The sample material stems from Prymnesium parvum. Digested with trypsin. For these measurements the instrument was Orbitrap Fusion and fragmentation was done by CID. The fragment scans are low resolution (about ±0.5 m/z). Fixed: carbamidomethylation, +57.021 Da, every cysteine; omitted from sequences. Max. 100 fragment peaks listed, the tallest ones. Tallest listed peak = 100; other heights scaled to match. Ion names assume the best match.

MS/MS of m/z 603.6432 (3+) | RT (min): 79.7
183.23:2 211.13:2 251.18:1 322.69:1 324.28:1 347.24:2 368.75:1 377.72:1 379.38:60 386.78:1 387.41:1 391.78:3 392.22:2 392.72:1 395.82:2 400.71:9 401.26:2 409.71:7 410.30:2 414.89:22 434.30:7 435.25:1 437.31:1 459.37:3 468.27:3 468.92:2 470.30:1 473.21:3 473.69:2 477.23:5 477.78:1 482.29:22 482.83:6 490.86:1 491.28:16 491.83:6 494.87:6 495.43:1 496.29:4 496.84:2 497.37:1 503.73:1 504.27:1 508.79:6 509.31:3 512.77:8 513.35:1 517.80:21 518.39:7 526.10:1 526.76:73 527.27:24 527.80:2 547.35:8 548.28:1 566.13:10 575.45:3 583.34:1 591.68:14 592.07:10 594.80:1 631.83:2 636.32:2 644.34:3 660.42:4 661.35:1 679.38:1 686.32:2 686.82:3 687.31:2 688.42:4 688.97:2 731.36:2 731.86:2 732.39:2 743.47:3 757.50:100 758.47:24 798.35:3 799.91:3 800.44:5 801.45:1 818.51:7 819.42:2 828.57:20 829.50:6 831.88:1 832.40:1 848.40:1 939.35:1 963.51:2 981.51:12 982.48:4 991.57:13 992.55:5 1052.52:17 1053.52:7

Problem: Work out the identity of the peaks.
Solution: [(347.24, "y3 +AEK"), (434.30, "y4 +S"), (547.35, "y5 +I"), (660.42, "y6 +I"), (757.50, "y7 +P"), (379.38, "y7²⁺"), (828.57, "y8 +A"), (414.89, "y8²⁺"), (991.57, "y9 +Y"), (496.29, "y9²⁺"), (644.34, "b5"), (731.36, "b6 +S"), (818.51, "b7 +S"), (409.71, "b7²⁺"), (981.51, "b8 +Y"), (491.28, "b8²⁺"), (1052.52, "b9 +A"), (526.76, "b9²⁺"), (575.45, "b10²⁺ +P"), (688.42, "b12²⁺ +II"), (800.44, "b7-H2O"), (400.71, "b7-H2O²⁺"), (963.51, "b8-H2O"), (482.29, "b8-H2O²⁺"), (517.80, "b9-H2O²⁺"), (566.13, "y15³⁺ or b10-H2O²⁺"), (435.25, "y4 iso1"), (548.28, "y5 iso1"), (661.35, "y6 iso1"), (758.47, "y7 iso1"), (801.45, "b7-H2O iso1"), (819.42, "b7 iso1"), (829.50, "y8 iso1"), (982.48, "b8 iso1"), (992.55, "y9 iso1"), (1053.52, "b9 iso1")]

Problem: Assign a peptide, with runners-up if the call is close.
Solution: IHFVM(ox)SSYAPIISAEK
Match confidence: 99%
Lower-ranked matches: none